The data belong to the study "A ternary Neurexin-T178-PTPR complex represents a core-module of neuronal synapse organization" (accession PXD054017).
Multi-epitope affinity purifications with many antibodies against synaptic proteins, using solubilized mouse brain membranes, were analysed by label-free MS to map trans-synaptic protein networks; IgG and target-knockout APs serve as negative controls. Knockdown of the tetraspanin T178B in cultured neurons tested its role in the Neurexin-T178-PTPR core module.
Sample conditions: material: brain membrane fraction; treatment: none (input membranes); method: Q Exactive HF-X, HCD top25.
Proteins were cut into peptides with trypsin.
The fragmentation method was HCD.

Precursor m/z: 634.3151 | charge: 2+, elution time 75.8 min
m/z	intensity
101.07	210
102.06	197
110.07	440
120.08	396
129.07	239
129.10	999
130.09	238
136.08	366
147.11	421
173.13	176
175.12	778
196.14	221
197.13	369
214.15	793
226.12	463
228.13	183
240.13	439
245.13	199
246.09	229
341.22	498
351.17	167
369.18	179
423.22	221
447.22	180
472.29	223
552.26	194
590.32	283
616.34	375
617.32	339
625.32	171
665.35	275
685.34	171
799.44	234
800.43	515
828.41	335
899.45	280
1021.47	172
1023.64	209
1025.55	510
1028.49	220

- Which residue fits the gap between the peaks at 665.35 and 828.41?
  The gap equals 163.06 and corresponds to tyrosine (Y), which has a residue mass of 163.06.

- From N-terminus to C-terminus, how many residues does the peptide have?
  Number of residues: 10.

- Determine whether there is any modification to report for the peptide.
  Yes, it has cyclisation to pyroglutamate on the N-terminus.

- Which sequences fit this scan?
  [Gln->pyro-Glu]-QKEAYLEFEK, very strong, 99%

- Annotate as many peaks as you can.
  101.07 [Imm-Q] | 102.06 [Imm-E] | 120.08 [Imm-F] | 129.10 [y1-H2O] | 130.09 [y1-NH3] | 136.08 [Imm-Y] | 147.11 [y1] | 240.13 [b2] | 351.17 [b3-H2O] | 369.18 [b3] | 423.22 [y3] | 552.26 [y4] | 665.35 [y5] | 828.41 [y6] | 899.45 [y7] | 1028.49 [y8]

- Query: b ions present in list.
  b2 and b3.

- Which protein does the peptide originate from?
  PH and SEC7 domain-containing protein 1 (Psd, Q5DTT2, Mus musculus), residues 940 to 949.